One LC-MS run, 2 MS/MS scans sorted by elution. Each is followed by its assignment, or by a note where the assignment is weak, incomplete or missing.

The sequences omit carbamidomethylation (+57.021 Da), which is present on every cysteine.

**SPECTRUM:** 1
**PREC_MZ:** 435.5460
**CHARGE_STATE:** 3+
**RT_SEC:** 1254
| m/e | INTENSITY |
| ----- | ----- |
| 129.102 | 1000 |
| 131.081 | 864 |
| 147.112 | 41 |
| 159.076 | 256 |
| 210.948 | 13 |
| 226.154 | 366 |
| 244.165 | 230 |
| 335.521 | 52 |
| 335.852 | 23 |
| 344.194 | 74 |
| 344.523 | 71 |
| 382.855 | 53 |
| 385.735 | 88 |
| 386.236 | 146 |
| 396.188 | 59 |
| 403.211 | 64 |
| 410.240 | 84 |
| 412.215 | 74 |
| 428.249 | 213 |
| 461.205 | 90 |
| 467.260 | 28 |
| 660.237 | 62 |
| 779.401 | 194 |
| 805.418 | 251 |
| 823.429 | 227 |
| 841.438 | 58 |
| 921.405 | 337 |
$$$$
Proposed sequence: no peptide assigned

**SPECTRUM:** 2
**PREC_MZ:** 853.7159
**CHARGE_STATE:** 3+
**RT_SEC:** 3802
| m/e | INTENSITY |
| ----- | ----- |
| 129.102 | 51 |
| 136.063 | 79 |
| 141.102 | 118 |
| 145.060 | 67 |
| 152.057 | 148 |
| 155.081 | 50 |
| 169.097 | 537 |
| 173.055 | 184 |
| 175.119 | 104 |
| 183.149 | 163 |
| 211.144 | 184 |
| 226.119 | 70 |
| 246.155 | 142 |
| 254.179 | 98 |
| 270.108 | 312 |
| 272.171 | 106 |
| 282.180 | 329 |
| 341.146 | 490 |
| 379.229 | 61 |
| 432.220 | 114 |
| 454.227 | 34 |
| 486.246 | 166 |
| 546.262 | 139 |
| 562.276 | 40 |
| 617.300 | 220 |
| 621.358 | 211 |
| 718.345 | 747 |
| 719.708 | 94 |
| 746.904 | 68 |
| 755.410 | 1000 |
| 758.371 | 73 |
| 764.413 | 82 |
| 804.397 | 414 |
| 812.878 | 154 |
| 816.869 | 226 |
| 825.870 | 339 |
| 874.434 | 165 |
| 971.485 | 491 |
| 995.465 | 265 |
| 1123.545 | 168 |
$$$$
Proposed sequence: no peptide assigned

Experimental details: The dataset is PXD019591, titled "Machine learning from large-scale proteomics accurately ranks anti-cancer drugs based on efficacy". The biological material was derived from Homo sapiens. Proteolysis was carried out with trypsin. Acquisition was done on Q Exactive Plus.